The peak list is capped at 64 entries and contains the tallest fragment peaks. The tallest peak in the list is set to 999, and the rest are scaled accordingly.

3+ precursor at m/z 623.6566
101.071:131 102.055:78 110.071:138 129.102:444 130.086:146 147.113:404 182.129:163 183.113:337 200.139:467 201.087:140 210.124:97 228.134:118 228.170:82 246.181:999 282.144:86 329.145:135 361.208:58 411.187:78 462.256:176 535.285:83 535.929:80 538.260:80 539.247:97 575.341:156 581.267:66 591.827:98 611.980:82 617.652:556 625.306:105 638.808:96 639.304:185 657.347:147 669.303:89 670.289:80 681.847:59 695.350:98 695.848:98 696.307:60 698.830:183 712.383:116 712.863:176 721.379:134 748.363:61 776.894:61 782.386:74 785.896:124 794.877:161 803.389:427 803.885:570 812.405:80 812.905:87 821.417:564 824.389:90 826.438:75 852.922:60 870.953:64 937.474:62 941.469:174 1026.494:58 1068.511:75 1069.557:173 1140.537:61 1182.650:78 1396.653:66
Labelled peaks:
147.11 y1 +K
246.18 y2 +V
361.21 y3 +D
462.26 y4 +T
575.34 y5 +I
826.44 y7 +NH
941.47 y8 +D
1069.56 y9 +K
535.29 y9^2
1182.65 y10 +L
591.83 y10^2
657.35 y11^2 +M
721.38 y12^2 +Q
785.90 y13^2 +E
821.42 y14^2 +A
870.95 y15^2 +V
228.13 b2 +QV
129.10 y1-H2O
130.09 y1-NH3
228.17 y2-H2O
712.86 y12-NH3^2
776.89 y13-H2O^2
812.91 y14-NH3^2
210.12 b2-H2O
282.14 b3-NH3
411.19 b4-NH3
538.26 b5-H2O
539.25 b5-NH3
669.30 b6-H2O
670.29 b6-NH3
782.39 b7-H2O
1026.49 b9-NH3
1140.54 b10-NH3
638.81 b11-H2O^2
639.30 b11-NH3^2
695.35 b12-H2O^2
695.85 b12-NH3^2
803.39 b14-H2O^2
803.89 b14-NH3^2
852.92 b15-H2O^2
101.07 a1
200.14 a2
617.65 precursor-H2O^3
201.09 internal-AE
329.15 internal-AEQ
102.06 immonium E
110.07 immonium H
Call: QVAEQMLKDNHITDVK
Probability correct: 99%
PTMs: none; Formula: C79H133N23O27S; Calculated mass: 1867.9462 Da; Backbone bonds with an ion: 14 of 15; Protein: Peptidase membrane zinc metallopeptidase putative (Amuc_0894, B2UQJ2); Protein positions: 64-79; Protein's organism: Akkermansia muciniphila

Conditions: Sample: Akkermansia muciniphila ATCC BAA-835. Experimental condition: strain: MucT (ATCC BAA-835); material: cells; medium: basal medium; treatment: vehicle control; time: 21 h. Cleaved with trypsin. The instrument was Orbitrap Exploris 480, and the fragmentation method was HCD.